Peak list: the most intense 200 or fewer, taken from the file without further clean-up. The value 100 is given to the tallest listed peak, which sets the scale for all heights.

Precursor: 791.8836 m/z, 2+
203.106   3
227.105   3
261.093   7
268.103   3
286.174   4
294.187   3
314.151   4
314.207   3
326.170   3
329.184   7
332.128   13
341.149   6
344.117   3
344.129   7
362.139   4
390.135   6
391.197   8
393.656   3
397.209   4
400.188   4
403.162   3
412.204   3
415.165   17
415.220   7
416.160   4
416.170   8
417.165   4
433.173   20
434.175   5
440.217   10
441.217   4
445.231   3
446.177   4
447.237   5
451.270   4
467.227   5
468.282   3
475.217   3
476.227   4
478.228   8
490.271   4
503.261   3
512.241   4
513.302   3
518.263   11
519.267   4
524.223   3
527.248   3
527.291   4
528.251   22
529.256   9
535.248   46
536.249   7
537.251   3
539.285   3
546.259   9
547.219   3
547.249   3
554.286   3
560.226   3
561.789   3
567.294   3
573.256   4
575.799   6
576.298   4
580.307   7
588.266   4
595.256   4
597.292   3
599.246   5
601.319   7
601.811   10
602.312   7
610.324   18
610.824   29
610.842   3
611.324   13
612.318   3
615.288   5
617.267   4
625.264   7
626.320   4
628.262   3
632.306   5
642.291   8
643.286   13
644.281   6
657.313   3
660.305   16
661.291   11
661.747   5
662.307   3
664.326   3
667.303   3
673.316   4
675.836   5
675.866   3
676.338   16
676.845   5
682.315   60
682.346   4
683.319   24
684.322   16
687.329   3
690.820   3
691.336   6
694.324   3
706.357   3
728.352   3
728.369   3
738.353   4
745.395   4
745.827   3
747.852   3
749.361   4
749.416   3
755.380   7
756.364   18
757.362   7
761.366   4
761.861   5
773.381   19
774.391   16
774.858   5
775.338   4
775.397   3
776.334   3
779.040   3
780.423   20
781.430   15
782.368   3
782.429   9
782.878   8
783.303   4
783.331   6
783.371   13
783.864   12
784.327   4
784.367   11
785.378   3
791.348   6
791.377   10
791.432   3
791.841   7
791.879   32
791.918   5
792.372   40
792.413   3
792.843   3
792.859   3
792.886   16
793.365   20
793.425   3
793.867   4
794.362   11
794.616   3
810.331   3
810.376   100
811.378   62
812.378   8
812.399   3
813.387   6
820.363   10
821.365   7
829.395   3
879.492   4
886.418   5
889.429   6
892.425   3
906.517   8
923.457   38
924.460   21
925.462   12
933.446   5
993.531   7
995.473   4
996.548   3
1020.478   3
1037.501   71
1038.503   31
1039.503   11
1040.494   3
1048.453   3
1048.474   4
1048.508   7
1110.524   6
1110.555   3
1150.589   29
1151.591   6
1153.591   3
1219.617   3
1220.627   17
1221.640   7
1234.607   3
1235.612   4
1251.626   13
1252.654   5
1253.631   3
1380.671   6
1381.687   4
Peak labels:
261.093  ME internal
329.184  TLN internal
332.128  b3
344.129  MET-18 internal
362.139  MET internal
391.197  y3
415.165  b4-18
416.170  b4-18 13C
433.173  b4
434.175  b4 13C
478.228  y4
503.261  NIQF internal
518.263  a5
519.267  a5 13C
528.251  b5-18
529.256  b5-18 13C
535.248  y5
536.249  y5 13C
537.251  y5 13C2
546.259  b5
575.799  y10(2+)
576.298  y10(2+) 13C
626.320  y11(2+)
632.306  a6
642.291  b6-18
643.286  b6-17
660.305  b6
682.315  y6
683.319  y6 13C
684.322  y6 13C2
745.395  a7
747.852  y13-17(2+)
755.380  b7-18
756.364  y13(2+)
773.381  b7
774.391  b7 13C
775.397  b7 13C2
782.878  p-18(2+)
783.371  p-17(2+)
791.879  p(2+)
810.376  y7
811.378  y7 13C
812.378  y7 13C2
813.387  y7 13C3
923.457  y8
924.460  y8 13C
925.462  y8 13C2
1020.478  y9-17
1037.501  y9
1038.503  y9 13C
1039.503  y9 13C2
1048.508  b9
1150.589  y10
1151.591  y10 13C
1234.607  y11-17
1235.612  y11-17 13C
1251.626  y11
1380.671  y12
Proposed sequence: AMETLNIQFGSTDR
Probability correct: 0.99
Modifications: none
Formula: C66H107N19O24S
Calculated monoisotopic mass: 1581.7457 Da
Precursor error: +4.4 ppm
Bond coverage: 11 of 13
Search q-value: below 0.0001
Observed mass: 1581.753 Da
Residues the ladder does not order: T12-R14

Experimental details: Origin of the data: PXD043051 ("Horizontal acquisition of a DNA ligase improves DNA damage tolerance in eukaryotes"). The biological source of the sample is Adineta vaga. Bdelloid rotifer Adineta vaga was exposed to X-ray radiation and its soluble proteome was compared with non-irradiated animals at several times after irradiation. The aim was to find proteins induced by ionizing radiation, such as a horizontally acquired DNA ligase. Sample details: material: whole animal soluble protein extract. Peptides were produced with trypsin as the protease. These spectra were measured on timsTOF Pro.